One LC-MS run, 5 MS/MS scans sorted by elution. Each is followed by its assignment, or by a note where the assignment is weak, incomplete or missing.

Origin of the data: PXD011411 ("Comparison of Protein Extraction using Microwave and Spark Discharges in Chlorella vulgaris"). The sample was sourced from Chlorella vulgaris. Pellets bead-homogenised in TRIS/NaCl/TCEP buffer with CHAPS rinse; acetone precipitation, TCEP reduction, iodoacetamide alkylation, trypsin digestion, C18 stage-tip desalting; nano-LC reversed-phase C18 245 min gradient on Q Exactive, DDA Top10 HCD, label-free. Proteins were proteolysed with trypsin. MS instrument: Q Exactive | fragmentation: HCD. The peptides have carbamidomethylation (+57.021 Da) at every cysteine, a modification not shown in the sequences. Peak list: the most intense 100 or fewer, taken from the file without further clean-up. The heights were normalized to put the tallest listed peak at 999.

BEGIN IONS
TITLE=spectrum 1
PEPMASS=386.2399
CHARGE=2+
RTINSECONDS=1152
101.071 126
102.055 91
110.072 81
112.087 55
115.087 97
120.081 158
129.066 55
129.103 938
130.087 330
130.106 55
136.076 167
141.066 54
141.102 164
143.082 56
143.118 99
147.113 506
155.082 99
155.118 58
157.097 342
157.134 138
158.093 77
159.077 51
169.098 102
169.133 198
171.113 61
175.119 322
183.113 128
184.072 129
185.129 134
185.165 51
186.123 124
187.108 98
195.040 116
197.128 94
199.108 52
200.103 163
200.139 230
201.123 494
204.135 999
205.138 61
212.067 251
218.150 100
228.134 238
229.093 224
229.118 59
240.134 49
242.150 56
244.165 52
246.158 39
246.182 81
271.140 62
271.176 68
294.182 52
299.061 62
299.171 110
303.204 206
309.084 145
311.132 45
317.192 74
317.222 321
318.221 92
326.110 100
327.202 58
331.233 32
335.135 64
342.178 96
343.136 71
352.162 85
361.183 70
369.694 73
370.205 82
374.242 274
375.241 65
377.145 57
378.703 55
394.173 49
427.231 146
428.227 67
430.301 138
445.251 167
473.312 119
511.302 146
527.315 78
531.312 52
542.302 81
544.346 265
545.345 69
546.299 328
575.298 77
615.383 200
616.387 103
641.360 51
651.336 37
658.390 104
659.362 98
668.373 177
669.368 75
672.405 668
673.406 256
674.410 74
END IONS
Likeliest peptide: VGAAVAGVK
Confidence in the match: almost certain
Molecular formula: C34H62N10O10
Error: +0.3 ppm
Intensity explained: 38%
Peak assignments: 129.10 = a2, 672.41 = y8, 147.11 = y1, 157.10 = b2, 130.09 = y1-NH3, 374.24 = y4, 544.35 = y6, 673.41 = y8 13C, 228.13 = b3, 200.14 = a3, 303.20 = y3, 615.38 = y7, 200.10 = GAA internal, 473.31 = y5, 299.17 = b4, 616.39 = y7 13C, 246.18 = y2, 527.32 = y6-NH3, 674.41 = y8 13C2, 545.35 = y6 13C, 271.18 = a4, 375.24 = y4 13C, 327.20 = VAGV internal, 242.15 = AAV internal, 130.11 = a2 13C

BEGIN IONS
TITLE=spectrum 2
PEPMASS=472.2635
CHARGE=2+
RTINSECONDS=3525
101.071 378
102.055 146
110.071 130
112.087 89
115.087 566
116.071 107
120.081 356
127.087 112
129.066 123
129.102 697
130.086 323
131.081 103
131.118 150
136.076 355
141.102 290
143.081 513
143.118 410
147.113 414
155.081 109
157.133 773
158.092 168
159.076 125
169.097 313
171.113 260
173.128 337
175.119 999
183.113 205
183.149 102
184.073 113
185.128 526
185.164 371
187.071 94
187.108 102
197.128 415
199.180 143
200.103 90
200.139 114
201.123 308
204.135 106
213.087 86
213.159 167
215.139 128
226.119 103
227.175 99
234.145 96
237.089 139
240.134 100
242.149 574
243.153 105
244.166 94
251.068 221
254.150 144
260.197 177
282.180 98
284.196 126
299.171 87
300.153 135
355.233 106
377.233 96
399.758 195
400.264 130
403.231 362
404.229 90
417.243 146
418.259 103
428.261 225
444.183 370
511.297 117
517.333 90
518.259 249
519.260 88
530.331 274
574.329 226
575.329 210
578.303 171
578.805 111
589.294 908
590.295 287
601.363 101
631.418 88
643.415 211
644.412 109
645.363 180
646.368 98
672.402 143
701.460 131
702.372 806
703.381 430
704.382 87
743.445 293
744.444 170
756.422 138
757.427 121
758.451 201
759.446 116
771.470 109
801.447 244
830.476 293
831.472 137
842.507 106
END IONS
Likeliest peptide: AAVLADLDR
Confidence in the match: highly likely
Molecular formula: C40H70N12O14
Error: -1.1 ppm
Intensity explained: 30%
Peak assignments: 175.12 = y1, 589.29 = y5, 702.37 = y6, 242.15 = b3, 115.09 = a2, 143.08 = b2, 703.38 = y6 13C, 403.23 = y3, 590.30 = y5 13C, 518.26 = y4, 801.45 = y7, 158.09 = y1-NH3, 300.15 = LAD internal, 284.20 = AVL internal, 355.23 = b4, 243.15 = b3 13C, 112.09 = imm. R-NH3, 519.26 = y4 13C, 704.38 = y6 13C2

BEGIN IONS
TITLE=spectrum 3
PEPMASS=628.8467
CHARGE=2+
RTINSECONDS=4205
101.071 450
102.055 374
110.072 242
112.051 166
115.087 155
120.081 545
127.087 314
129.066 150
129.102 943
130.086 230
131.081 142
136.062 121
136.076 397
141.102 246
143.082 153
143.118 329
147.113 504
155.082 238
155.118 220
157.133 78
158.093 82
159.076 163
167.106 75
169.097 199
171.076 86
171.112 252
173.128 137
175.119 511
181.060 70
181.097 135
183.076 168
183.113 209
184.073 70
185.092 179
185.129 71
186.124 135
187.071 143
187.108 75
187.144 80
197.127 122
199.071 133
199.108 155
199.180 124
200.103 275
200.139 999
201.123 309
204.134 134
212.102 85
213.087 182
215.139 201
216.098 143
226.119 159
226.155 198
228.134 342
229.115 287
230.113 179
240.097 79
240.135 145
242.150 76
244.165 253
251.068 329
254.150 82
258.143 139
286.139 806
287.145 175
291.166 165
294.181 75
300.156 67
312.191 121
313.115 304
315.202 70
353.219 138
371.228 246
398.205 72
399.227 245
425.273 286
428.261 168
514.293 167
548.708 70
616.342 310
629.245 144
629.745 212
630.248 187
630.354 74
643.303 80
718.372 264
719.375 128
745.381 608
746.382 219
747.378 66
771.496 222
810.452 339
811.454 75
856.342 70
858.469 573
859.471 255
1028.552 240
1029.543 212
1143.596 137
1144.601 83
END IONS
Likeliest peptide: IDGLIETSPGVR
Confidence in the match: highly likely
Molecular formula: C54H93N15O19
Error: +1.3 ppm
Intensity explained: 26%
Peak assignments: 286.14 = b3, 745.38 = y7, 858.47 = y8, 175.12 = y1, 102.06 = imm. E, 616.34 = y6, 201.12 = a2, 229.12 = b2, 859.47 = y8 13C, 371.23 = a4, 399.23 = b4, 746.38 = y7 13C, 287.15 = b3 13C, 428.26 = y4, 258.14 = a3, 1143.60 = y11, 1144.60 = y11 13C, 254.15 = PGV internal, 158.09 = y1-NH3, 300.16 = y6-NH3^2+

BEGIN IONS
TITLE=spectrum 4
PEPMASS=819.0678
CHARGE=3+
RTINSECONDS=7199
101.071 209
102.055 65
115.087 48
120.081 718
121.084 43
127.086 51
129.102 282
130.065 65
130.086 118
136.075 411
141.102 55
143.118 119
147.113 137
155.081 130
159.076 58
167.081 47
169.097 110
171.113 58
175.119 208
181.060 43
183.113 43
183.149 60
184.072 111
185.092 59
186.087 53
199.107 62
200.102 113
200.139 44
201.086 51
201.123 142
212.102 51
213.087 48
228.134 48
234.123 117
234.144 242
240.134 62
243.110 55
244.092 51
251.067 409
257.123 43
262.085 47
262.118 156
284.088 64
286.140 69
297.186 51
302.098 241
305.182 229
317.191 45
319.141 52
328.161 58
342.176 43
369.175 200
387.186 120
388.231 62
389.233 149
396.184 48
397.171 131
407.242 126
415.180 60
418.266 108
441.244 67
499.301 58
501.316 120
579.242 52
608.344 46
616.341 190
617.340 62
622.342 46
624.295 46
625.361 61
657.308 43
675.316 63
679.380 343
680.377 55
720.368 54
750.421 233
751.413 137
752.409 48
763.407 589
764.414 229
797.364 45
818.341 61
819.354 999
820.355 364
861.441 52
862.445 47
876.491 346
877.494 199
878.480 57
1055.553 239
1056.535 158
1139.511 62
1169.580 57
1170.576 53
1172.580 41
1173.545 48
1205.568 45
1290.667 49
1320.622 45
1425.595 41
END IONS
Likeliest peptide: LGVNQLSGGLDDFNM[Oxidation]QAGGFIASK
Confidence in the match: highly likely
Molecular formula: C106H167N29O36S
Error: -1.4 ppm
Intensity explained: 32%
Peak assignments: 120.08 = imm. F, 679.38 = y7, 129.10 = y1-H2O, 234.14 = y2, 750.42 = y8, 305.18 = y3, 101.07 = imm. Q, 262.12 = GGF internal, 201.12 = y4-NH3^2+, 147.11 = y1, 751.41 = b8-H2O, 143.12 = a2, 130.09 = y1-NH3, 418.27 = y4, 286.14 = GLD internal, 625.36 = b6, 171.11 = b2, 878.48 = y9, 1169.58 = b12, 680.38 = y7 13C, 1170.58 = b12 13C, 186.09 = AGG internal, 861.44 = y9-NH3, 228.13 = GGL internal, 862.45 = y9-NH3 13C, 608.34 = b6-NH3, 121.08 = imm. F 13C, 342.18 = VNQ internal, 257.12 = QAG internal

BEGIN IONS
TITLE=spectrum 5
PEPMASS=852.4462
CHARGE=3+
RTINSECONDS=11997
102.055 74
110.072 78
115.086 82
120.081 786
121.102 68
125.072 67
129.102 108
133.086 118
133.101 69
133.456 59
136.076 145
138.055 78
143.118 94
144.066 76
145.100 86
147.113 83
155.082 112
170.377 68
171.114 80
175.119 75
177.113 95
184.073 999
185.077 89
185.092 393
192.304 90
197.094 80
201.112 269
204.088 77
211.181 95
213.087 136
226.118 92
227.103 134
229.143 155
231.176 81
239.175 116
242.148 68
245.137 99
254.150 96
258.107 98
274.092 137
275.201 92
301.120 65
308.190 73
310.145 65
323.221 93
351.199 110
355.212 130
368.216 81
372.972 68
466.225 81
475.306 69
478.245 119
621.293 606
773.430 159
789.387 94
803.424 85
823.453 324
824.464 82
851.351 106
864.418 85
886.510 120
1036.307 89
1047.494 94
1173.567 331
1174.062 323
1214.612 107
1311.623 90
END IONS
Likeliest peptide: not identified